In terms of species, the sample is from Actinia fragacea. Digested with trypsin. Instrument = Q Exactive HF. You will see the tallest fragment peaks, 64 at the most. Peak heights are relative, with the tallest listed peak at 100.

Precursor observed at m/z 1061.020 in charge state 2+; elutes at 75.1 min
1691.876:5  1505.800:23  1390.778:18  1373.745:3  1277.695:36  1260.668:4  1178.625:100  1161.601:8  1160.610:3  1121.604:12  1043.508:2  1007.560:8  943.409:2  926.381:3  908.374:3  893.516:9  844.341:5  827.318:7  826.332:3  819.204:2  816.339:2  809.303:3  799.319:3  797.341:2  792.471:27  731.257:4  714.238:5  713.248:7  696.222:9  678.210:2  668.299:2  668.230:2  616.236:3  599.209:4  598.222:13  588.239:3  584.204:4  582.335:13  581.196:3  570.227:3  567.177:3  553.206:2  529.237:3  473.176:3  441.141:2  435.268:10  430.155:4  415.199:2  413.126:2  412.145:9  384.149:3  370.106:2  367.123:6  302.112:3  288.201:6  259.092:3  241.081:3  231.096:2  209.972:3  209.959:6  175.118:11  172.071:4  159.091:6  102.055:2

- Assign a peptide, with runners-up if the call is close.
  EEGNWDLVGNNTPIFFIR
Confidence in the match: very high, 99%
Next best: none

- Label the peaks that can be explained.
  102.055 -> a1; 159.091 -> imm. W; 172.071 -> internal GN; 175.118 -> y1; 231.096 -> a2; 241.081 -> b2-H2O; 259.092 -> b2; 288.201 -> y2; 302.112 -> internal WD; 412.145 -> b4-H2O; 413.126 -> b4-NH3; 430.155 -> b4; 435.268 -> y3; 473.176 -> internal GNWD; 529.237 -> internal NWDL; 582.335 -> y4; 588.239 -> a5; 598.222 -> b5-H2O; 599.209 -> b5-NH3; 616.236 -> b5; 713.248 -> b6-H2O; 714.238 -> b6-NH3; 731.257 -> b6; 792.471 -> y6; 826.332 -> b7-H2O; 827.318 -> b7-NH3; 844.341 -> b7; 893.516 -> y7; 926.381 -> b8-NH3; 943.409 -> b8; 1007.560 -> y8; 1121.604 -> y9; 1160.610 -> y10-H2O; 1161.601 -> y10-NH3; 1178.625 -> y10; 1260.668 -> y11-NH3; 1277.695 -> y11; 1373.745 -> y12-NH3; 1390.778 -> y12; 1505.800 -> y13; 1691.876 -> y14